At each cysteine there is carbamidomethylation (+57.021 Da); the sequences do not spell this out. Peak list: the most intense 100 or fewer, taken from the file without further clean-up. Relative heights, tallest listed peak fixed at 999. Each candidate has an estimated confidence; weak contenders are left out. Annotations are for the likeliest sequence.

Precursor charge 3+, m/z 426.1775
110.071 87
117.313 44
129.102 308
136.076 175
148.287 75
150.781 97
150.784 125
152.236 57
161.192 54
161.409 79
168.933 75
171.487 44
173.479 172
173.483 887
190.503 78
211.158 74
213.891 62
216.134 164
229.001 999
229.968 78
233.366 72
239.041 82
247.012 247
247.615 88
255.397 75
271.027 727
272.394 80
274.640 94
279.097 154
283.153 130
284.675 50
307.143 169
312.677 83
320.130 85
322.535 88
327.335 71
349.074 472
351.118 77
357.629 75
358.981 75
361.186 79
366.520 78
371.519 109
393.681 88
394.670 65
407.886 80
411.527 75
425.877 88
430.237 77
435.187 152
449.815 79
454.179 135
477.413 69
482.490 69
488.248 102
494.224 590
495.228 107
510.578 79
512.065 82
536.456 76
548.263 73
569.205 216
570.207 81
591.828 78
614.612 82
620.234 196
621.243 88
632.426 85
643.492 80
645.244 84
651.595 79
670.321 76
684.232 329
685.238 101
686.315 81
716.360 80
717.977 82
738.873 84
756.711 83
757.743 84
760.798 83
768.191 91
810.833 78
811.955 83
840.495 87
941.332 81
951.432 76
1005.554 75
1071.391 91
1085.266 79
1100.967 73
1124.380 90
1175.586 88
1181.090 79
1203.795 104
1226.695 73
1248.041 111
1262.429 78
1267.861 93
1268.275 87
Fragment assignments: y2 = 307.143, y3 = 454.179, y4 = 569.205, y5 = 684.232, b2 = 216.134, b4 = 494.224, b4(2+) = 247.615, y1-H2O = 129.102, y5-CH4SO = 620.234, b3-H2O = 361.186, Y immonium = 136.076, b4 isotope = 495.228, y4 isotope = 570.207, y5-CH4SO isotope = 621.243, y5 isotope = 685.238
Peptide matches:
#1 SKYDVDDM[+15.9949]CK [99%]
Mods: oxidation on M8
Elemental formula: C51H81N13O21S2
Theoretical neutral mass: 1275.5111 Da
Matched intensity: 22%
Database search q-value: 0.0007
Neutral mass: 1275.511 Da
Order not fixed by the main ion series: S1-K2, Y3-D4, C9-K10

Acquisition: Organism(s): Chlamydomonas reinhardtii. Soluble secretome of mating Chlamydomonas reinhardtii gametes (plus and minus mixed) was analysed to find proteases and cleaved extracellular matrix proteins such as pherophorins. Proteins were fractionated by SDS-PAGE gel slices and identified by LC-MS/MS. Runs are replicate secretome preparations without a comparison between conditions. enzyme=trypsin. Instrument: Orbitrap Fusion (fragmentation by HCD).